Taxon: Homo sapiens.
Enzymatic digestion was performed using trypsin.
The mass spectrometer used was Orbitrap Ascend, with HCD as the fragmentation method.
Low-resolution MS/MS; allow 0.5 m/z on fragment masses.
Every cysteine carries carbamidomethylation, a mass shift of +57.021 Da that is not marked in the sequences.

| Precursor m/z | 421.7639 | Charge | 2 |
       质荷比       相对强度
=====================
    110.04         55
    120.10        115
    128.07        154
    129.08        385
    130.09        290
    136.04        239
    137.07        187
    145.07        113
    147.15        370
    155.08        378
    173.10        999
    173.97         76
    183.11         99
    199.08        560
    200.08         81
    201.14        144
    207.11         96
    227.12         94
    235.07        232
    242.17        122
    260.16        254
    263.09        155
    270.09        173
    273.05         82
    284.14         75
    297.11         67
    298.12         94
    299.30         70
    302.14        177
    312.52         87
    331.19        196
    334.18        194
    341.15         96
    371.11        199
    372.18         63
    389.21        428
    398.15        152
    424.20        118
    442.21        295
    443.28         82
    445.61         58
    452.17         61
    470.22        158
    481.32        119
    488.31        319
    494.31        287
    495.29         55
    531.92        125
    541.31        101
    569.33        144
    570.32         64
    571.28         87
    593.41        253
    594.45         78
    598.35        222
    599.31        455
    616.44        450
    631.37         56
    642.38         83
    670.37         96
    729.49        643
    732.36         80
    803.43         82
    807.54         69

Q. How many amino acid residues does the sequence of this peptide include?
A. It contains 7 residues.

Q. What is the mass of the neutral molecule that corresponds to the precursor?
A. The neutral mass is 841.513 Da, from (m/z − 1.00728) × 2.

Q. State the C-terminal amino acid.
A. The residue is lysine (K).

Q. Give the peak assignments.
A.
120.10 → imm F
155.08 → y(1)+
199.08 → a(2)+
227.12 → b(2)+
284.14 → y(2)-H2O+
302.14 → y(2)+
389.21 → y(3)+
488.31 → y(4)+
541.31 → b(5)+
598.35 → y(5)-H2O+
599.31 → y(5)-NH3+
616.44 → y(5)+
670.37 → b(6)-H2O+
729.49 → y(6)+

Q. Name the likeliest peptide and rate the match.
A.
1. ILQVSFK[Label:13C(6)15N(2)], 0.99

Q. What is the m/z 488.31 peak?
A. The signal at m/z 488.31 corresponds to y(4)+, namely the last 4 residues (VSFK), charge 1+.

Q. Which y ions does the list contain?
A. y1, y2, y3, y4, y5 and y6.

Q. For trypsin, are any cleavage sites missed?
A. Zero missed sites.